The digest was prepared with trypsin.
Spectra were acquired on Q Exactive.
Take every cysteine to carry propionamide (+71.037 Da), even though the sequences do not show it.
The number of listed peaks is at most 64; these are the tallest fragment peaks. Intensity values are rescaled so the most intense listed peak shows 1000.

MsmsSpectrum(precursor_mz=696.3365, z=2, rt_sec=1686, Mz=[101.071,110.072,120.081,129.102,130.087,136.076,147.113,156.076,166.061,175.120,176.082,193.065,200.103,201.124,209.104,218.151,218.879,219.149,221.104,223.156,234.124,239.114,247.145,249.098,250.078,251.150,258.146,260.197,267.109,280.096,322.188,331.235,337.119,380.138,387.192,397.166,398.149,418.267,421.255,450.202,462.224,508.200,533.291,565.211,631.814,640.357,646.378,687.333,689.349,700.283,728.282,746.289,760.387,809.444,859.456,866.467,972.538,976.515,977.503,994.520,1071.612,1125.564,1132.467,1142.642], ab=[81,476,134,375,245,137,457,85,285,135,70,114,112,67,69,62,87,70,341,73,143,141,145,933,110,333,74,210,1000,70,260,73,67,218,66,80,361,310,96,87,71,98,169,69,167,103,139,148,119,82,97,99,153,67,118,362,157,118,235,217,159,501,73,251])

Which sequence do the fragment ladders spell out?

The precursor sits at m/z 696.3365 with charge 2+, so the neutral mass is 1390.658 Da.

y series, read from the C-terminus, beginning at water plus a proton (19.018):
y1 147.113: +128.095 = K
y2 260.197: +113.084 = L/I
y3 331.235: +71.038 = A
y4 418.267: +87.032 = S
y5 533.291: +115.024 = D
y6 646.378: +113.087 = L/I
y7 809.444: +163.066 = Y
y8 866.467: +57.023 = G
y9 994.520: +128.053 = Q
y10 1125.564: +131.044 = M
How far from the last y ion to MH+? 266.10 = a gap that may be E + H (this step gives no order)

Reading from the N-terminal end, the b series starts at a proton (1.007):
b2 267.109: +266.102 = a gap that may be E + H (this step gives no order)
b3 398.149: +131.040 = M
b(n) 746.289: +348.140 = a gap, left open
b(n) 1132.467: +386.178 = a gap, left open
Between the last b ion and the whole peptide (MH+ - H2O): 241.19 = a gap that may be K + L/I (this step gives no order)

Partial sequence: (266.102 Da)MQGYLDSALK. L is written for L/I.

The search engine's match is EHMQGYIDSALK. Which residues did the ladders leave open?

266.102 = EH (calculated 266.102)
Whole peptide: calculated 1390.655 Da, measured 1390.658.

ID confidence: almost certain, 99%
Fragment matches:
y1: 147.113
y2: 260.197
y3: 331.235
y4: 418.267
y5: 533.291
y6: 646.378
y7: 809.444
y8: 866.467
y9: 994.520
y10: 1125.564
y11^2: 631.814
b2: 267.109
b3: 398.149
b6: 746.289
b10: 1132.467
y1-18: 129.102
y1-17: 130.087
y9-18: 976.515
y9-17: 977.503
b2-18: 249.098
b3-18: 380.138
b4-18: 508.200
b6-18: 728.282
a2: 239.114
p-18^2: 687.333
HMQ internal: 397.166
Imm-Q: 101.071
Imm-H: 110.072
Imm-Y: 136.076
Probably co-isolated: IHAVLVAGGIEADK (2+, m/z 696.90): b2 251.150, b3 322.188, b4 421.255, y4 462.224, y7 689.349, y8 760.387, y9 859.456, y10 972.538, y11 1071.612, y12 1142.642